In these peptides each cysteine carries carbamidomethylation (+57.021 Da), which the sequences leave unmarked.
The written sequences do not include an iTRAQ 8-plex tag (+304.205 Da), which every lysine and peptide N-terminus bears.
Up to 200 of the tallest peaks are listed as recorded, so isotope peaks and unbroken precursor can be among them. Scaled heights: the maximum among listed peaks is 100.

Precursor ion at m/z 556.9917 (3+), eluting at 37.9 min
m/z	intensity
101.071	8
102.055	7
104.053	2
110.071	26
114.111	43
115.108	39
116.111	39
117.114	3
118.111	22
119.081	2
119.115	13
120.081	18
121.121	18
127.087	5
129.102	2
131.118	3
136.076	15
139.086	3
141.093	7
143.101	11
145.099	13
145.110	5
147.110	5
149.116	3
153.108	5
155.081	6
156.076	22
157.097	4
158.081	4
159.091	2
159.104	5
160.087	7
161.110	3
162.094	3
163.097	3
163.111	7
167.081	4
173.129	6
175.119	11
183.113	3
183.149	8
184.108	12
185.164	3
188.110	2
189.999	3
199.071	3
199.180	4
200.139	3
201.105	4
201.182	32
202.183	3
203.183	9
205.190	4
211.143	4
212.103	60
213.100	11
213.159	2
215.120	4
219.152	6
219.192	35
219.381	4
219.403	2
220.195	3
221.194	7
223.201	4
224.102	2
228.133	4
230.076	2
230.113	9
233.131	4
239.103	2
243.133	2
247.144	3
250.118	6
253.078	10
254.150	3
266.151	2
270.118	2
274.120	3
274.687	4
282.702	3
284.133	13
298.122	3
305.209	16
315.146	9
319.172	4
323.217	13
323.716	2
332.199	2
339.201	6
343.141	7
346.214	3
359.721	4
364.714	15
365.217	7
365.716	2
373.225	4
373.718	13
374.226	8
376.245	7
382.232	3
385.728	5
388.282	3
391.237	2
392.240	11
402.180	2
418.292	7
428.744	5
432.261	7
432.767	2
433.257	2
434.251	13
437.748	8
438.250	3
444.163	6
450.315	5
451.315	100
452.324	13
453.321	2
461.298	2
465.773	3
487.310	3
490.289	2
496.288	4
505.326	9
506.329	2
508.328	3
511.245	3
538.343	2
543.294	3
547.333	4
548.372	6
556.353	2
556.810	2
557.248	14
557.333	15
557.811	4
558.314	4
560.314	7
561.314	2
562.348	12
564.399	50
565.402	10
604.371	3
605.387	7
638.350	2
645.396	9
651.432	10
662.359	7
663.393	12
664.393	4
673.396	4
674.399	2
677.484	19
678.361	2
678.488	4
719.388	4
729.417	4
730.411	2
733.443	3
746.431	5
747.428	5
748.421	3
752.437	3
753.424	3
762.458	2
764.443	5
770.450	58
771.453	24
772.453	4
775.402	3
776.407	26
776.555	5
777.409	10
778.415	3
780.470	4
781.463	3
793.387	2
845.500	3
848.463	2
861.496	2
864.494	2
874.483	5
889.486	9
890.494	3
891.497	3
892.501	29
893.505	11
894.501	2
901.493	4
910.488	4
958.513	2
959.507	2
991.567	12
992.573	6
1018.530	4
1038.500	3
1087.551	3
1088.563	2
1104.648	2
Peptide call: EIDGGLESIK
Confidence: 99%
Formula: C59[13C]14H125N17[15N]2O24 | Theoretical neutral mass: 1667.9555 Da | Matched intensity: 30% | Bonds covered: 9 of 9 | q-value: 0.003 | Taxon: Penaeus vannamei | Neutral mass: 1667.953 Da
Peak assignments: y1 at 451.315, y2 at 564.399, reporter at 114.111, reporter at 116.111, reporter at 115.108, b5 at 776.407, reporter at 118.111, reporter at 121.121, cleaved tag at 305.209, b1 at 434.251, reporter at 119.115, b5 13C at 777.409, y2 13C at 565.402, y3 at 651.432, b6 at 889.486, b3 at 662.359, E immonium at 102.055, GGL internal at 228.133, b2 at 547.333, y4 at 780.470, b4 at 719.388, b7 at 1018.530, y2^2+ at 282.702, y4-NH3^2+ at 382.232, b8-H2O at 1087.551, b6 13C at 890.494, b5 13C2 at 778.415, b6 13C2 at 891.497, reporter at 117.114, y4-H2O at 762.458, b8-H2O 13C at 1088.563, a6 at 861.496, DGG internal at 230.076

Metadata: The origin of the sample is Penaeus vannamei. Sample details: material: hepatopancreas; treatment: white spot syndrome virus infection; time: 12 h post infection. The digestion used trypsin. The instrument was Q Exactive HF.